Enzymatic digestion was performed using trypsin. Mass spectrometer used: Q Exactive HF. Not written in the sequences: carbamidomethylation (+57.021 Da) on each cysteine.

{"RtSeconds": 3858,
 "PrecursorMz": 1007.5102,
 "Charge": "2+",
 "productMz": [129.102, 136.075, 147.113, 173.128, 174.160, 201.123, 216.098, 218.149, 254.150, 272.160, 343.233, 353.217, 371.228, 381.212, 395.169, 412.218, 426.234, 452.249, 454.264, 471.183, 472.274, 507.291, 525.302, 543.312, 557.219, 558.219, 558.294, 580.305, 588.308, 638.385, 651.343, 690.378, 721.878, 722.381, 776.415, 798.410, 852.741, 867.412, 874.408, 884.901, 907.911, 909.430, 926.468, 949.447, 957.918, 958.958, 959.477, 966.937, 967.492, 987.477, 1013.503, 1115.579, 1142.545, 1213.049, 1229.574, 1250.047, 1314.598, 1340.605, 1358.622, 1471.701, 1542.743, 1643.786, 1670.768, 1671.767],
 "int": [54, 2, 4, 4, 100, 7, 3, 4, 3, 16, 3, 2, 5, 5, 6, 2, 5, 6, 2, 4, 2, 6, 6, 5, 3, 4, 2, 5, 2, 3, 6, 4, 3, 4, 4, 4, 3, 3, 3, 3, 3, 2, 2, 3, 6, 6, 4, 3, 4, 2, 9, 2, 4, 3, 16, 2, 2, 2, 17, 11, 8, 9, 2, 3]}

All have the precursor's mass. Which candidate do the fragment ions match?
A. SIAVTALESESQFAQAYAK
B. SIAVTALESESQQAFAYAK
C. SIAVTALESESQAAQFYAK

It is A, SIAVTALESESQFAQAYAK. Totals of matched b and y ions: 20 for A, 18 for B and 17 for C.

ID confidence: 0.99
Assigned peaks: 129.102 (y1-H2O+); 136.075 (Y immonium); 147.113 (y1+); 173.128 (a2+); 201.123 (b2+); 218.149 (y2+); 254.150 (b3-H2O+); 272.160 (b3+); 343.233 (a4+); 353.217 (b4-H2O+); 371.228 (b4+); 381.212 (y3+); 452.249 (y4+); 454.264 (b5-H2O+); 472.274 (b5+); 525.302 (b6-H2O+); 543.312 (b6+); 580.305 (y5+); 638.385 (b7-H2O+); 651.343 (y6+); 798.410 (y7+); 926.468 (y8+); 1013.503 (y9+); 1142.545 (y10+); 1229.574 (y11+); 1340.605 (y12-H2O+); 1358.622 (y12+); 1471.701 (y13+); 1542.743 (y14+); 1643.786 (y15+)